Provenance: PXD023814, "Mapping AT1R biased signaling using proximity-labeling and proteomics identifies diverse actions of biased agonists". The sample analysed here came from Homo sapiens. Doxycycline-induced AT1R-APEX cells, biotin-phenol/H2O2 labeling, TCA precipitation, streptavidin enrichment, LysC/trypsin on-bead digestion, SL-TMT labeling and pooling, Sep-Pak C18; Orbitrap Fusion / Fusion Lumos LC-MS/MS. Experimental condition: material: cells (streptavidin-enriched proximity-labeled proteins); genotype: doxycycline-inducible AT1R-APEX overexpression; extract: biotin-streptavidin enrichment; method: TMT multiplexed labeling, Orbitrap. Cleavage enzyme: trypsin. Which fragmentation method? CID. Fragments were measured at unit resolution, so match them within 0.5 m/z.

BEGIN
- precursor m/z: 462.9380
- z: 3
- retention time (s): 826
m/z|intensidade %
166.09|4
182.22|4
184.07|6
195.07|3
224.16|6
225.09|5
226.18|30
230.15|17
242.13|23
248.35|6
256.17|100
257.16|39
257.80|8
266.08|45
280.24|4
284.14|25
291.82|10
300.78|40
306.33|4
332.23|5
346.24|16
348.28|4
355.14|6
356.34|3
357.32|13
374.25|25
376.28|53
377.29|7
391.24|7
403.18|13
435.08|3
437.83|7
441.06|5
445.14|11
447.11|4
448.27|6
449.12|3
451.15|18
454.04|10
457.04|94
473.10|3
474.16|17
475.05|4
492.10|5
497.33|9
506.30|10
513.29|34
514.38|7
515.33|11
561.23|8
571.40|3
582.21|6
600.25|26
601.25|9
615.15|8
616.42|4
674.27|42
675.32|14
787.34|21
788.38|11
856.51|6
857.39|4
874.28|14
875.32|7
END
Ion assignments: 376.28 y1 +K(+229.16) | 513.29 y2 +H | 600.25 y3 +S | 300.78 y3(2+) | 357.32 y4(2+) +L | 474.16 b2 +(+229.16)-ED | 561.23 b3 +S | 674.27 b4 +L | 787.34 b5 +L | 874.28 b6 +S | 437.83 b6(2+) | 506.30 b7(2+) +H | 497.33 b7-H2O(2+) | 377.29 y1 iso1 | 475.05 b2 iso1 | 514.38 y2 iso1 | 601.25 y3 iso1 | 675.32 b4 iso1 | 788.38 b5 iso1 | 875.32 b6 iso1
Sequences that fit: {"(+229.16)-EDSLLSHK(+229.16)": "99%"}
PTMs: a TMT 6/10/11-plex tag on the N-terminus and a TMT 6/10/11-plex tag on K8
Molecular formula: C55[13C]8H105N13[15N]2O19
Monoisotopic mass: 1385.7920 Da
Protein match: Band 4.1-like protein 5 (EPB41L5, Q9HCM4)
Taxon: Homo sapiens
Order not shown by the fragments: E1-D2